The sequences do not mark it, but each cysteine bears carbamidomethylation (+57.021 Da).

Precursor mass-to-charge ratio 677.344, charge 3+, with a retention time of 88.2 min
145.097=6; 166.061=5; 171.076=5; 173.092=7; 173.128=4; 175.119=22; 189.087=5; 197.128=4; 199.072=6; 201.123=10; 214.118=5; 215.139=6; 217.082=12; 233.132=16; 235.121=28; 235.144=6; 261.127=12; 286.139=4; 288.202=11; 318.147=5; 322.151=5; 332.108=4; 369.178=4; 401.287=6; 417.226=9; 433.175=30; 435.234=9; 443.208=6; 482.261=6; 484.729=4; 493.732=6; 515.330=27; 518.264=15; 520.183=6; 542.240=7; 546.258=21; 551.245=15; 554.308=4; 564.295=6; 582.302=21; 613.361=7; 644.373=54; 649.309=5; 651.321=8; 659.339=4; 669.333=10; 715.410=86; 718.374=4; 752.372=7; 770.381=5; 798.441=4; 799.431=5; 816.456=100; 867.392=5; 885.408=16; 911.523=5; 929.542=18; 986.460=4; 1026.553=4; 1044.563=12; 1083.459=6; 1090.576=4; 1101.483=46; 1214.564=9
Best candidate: PHSLFSTDTDLTAENLLR (almost certain)
PTMs: none
Calculated monoisotopic mass: 2029.0116 Da
Bonds covered: 16 of 17
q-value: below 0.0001
Protein match: Diaminopimelate decarboxylase (lysA, P00861)
Observed mass: 2029.010 Da
Annotated peaks: [(175.119, "y1"), (288.202, "y2"), (401.287, "y3"), (515.330, "y4"), (644.373, "y5"), (715.410, "y6"), (816.456, "y7"), (929.542, "y8"), (1044.563, "y9"), (235.121, "b2"), (322.151, "b3"), (435.234, "b4"), (582.302, "b5"), (669.333, "b6"), (770.381, "b7"), (885.408, "b8"), (443.208, "b8++"), (986.460, "b9"), (493.732, "b9++"), (1101.483, "b10"), (551.245, "b10++"), (1214.564, "b11"), (798.441, "y7-H2O"), (799.431, "y7-NH3"), (911.523, "y8-H2O"), (1026.553, "y9-H2O"), (417.226, "b4-H2O"), (564.295, "b5-H2O"), (651.321, "b6-H2O"), (752.372, "b7-H2O"), (867.392, "b8-H2O"), (484.729, "b9-H2O++"), (542.240, "b10-H2O++"), (649.309, "b12-H2O++"), (554.308, "a5"), (145.097, "int TA-CO"), (171.076, "int ST-H2O"), (173.092, "int TA"), (173.128, "int SL-CO"), (189.087, "int ST"), (197.128, "int LT-H2O"), (199.072, "int TD-H2O"), (201.123, "int SL"), (215.139, "int LT"), (217.082, "int TD"), (332.108, "int DTD")]

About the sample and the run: Taxon: Escherichia coli. Recorded for this sample: strain: K-12; material: cell pellet; medium: M9 minimal medium with glucose. Proteins were subjected to digestion with trypsin. These are HCD spectra acquired on Q Exactive Plus.